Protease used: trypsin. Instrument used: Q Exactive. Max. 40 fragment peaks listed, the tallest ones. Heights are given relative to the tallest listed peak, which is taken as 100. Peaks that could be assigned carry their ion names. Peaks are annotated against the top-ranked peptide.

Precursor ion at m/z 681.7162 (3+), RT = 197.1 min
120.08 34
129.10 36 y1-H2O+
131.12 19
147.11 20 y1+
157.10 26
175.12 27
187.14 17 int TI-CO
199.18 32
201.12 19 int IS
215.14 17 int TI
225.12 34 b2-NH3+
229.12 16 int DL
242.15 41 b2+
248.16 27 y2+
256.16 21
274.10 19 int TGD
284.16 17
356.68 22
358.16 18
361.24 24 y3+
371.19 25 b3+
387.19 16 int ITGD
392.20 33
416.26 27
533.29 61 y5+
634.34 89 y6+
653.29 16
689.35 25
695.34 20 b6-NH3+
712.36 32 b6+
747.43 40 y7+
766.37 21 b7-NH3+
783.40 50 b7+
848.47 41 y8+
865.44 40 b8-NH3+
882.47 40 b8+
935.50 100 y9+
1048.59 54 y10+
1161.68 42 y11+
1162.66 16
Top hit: LQELNNAVIISTITGDLTK - high
Modifications: none
Formula: C89H155N23O31
Error: +0.4 ppm
Intensity explained: 74%
Backbone bonds with an ion: 14 of 18
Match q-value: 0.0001
Residues the ladder does not order: L1-Q2, L4-N6, G15-D16